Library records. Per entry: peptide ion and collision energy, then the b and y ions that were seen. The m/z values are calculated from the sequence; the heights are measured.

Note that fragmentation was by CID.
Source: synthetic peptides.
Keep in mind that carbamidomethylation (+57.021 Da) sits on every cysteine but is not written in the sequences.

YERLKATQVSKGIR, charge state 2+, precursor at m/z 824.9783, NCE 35
  293.1132 : 4 = b2
  345.2245 : 1 = y3
  431.7427 : 7 = b7²⁺
  449.2143 : 16 = b3
  473.3195 : 3 = y4
  480.2853 : 1 = y9²⁺
  544.3328 : 2 = y10²⁺
  545.3062 : 2 = b9²⁺
  560.3515 : 7 = y5
  562.2984 : 4 = b4
  588.8222 : 1 = b10²⁺
  600.8748 : 3 = y11²⁺
  652.8697 : 3 = b11²⁺
  659.4199 : 4 = y6
  678.9254 : 100 = y12²⁺
  681.3804 : 12 = b12²⁺
  690.3933 : 12 = b5
  737.9225 : 15 = b13²⁺
  743.4467 : 8 = y13²⁺
  761.4304 : 9 = b6
  787.4785 : 6 = y7
  862.4781 : 1 = b7
  888.5261 : 13 = y8
  959.5632 : 31 = y9
  990.5367 : 3 = b8
  1087.6582 : 21 = y10
  1089.6051 : 8 = b9
  1176.6372 : 2 = b10
  1200.7423 : 36 = y11
  1304.7321 : 5 = b11
  1474.8376 : 10 = b13

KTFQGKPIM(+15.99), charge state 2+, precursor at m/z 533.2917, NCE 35
  166.0532 : 41 = y1
  230.1499 : 19 = b2
  279.1373 : 7 = y2
  376.1901 : 67 = y3
  377.2183 : 19 = b3
  394.2267 : 4 = b7²⁺
  418.7204 : 11 = y7²⁺
  450.7687 : 37 = b8²⁺
  469.2442 : 15 = y8²⁺
  504.2850 : 15 = y4
  505.2769 : 22 = b4
  561.3065 : 67 = y5
  562.2984 : 26 = b5
  689.3651 : 15 = y6
  690.3933 : 81 = b6
  787.4461 : 4 = b7
  836.4335 : 81 = y7
  900.5302 : 78 = b8
  937.4811 : 100 = y8

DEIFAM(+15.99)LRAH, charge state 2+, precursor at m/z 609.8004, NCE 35
  227.1139 : 9 = y2
  245.0768 : 41 = b2
  322.1709 : 3 = y5²⁺
  358.1609 : 40 = b3
  383.2150 : 26 = y3
  431.2236 : 52 = y7²⁺
  487.7657 : 78 = y8²⁺
  496.2990 : 37 = y4
  505.2293 : 11 = b4
  532.2657 : 1 = b9²⁺
  552.2869 : 34 = y9²⁺
  576.2664 : 9 = b5
  643.3344 : 41 = y5
  714.3716 : 84 = y6
  723.3018 : 8 = b6
  836.3859 : 6 = b7
  861.4399 : 100 = y7
  974.5240 : 9 = y8
  992.4870 : 23 = b8
  1063.5240 : 48 = b9

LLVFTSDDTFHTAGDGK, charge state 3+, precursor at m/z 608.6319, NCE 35
  227.1754 : 10 = b2
  326.2438 : 4 = b3
  473.3122 : 2 = b4
  524.7383 : 1 = y10²⁺
  574.3599 : 2 = b5
  582.2518 : 3 = y11²⁺
  625.7678 : 9 = y12²⁺
  676.2917 : 21 = y13²⁺
  749.8259 : 49 = y14²⁺
  799.3601 : 100 = y15²⁺
  810.8807 : 4 = b15²⁺
  855.9021 : 3 = y16²⁺

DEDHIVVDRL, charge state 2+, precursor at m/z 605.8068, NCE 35
  245.0768 : 2 = b2
  288.2030 : 28 = y2
  355.1612 : 3 = b6²⁺
  357.7291 : 20 = y6²⁺
  360.1038 : 6 = b3
  403.2299 : 18 = y3
  404.6954 : 1 = b7²⁺
  426.2585 : 41 = y7²⁺
  462.2089 : 1 = b8²⁺
  483.7720 : 43 = y8²⁺
  497.1627 : 62 = b4
  502.2984 : 44 = y4
  540.2595 : 55 = b9²⁺
  548.2933 : 100 = y9²⁺
  601.3668 : 44 = y5
  610.2467 : 7 = b5
  709.3151 : 30 = b6
  714.4509 : 54 = y6
  808.3835 : 15 = b7
  851.5098 : 8 = y7
  923.4105 : 20 = b8
  966.5367 : 5 = y8
  1095.5793 : 27 = y9

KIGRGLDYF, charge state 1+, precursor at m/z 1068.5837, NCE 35
  455.3089 : 4 = b4
  625.4144 : 2 = b6
  740.4413 : 100 = b7
  827.4046 : 3 = y7
  903.5047 : 8 = b8
  940.4887 : 1 = y8